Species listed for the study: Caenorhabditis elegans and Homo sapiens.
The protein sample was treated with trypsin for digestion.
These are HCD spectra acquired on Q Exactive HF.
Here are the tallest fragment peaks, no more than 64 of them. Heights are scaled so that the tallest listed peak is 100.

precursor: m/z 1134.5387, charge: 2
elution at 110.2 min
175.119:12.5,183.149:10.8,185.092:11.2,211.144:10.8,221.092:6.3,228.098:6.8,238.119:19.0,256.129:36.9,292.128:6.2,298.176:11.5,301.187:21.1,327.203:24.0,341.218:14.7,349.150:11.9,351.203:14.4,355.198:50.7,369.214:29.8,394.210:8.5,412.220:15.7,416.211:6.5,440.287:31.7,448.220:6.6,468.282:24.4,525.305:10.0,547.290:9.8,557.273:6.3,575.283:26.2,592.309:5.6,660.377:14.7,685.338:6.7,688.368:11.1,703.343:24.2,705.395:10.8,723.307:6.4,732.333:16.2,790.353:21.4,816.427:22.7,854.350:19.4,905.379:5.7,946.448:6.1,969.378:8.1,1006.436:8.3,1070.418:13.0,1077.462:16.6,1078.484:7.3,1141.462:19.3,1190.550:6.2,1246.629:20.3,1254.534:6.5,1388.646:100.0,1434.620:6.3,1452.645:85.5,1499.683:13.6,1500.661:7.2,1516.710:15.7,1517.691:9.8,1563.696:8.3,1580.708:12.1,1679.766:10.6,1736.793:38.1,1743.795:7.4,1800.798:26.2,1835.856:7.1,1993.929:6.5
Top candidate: IPSAVGYQPTLATDMGSM(+15.99)QER (strong)
Mass error: +2.9 ppm
Share of listed intensity explained: 75%
Bond coverage: 13 of 20
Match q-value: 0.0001
Observed mass: 2267.063 Da
Residues the ladder does not order: I1-P2, P9-L11, G16-E20
Assigned peaks:
- 175.119: y1
- 723.307: y6
- 854.350: y7
- 969.378: y8
- 1070.418: y9
- 1141.462: y10
- 1452.645: y13
- 1580.708: y14
- 1800.798: y16
- 211.144: b2
- 298.176: b3
- 369.214: b4
- 468.282: b5
- 525.305: b6
- 688.368: b7
- 816.427: b8
- 790.353: y7-CH4SO
- 905.379: y8-CH4SO
- 1077.462: y10-CH4SO
- 1190.550: y11-CH4SO
- 1388.646: y13-CH4SO
- 1516.710: y14-CH4SO
- 1679.766: y15-CH4SO
- 1736.793: y16-CH4SO
- 1835.856: y17-CH4SO
- 1993.929: y19-CH4SO
- 351.203: b4-H2O
- 183.149: a2
- 341.218: a4
- 440.287: a5
- 660.377: a7
- 238.119: PSA-H2O internal
- 256.129: PSA internal
- 349.150: GYQ internal
- 355.198: PSAV internal
- 412.220: PSAVG internal
- 448.220: VGYQ internal
- 575.283: PSAVGY internal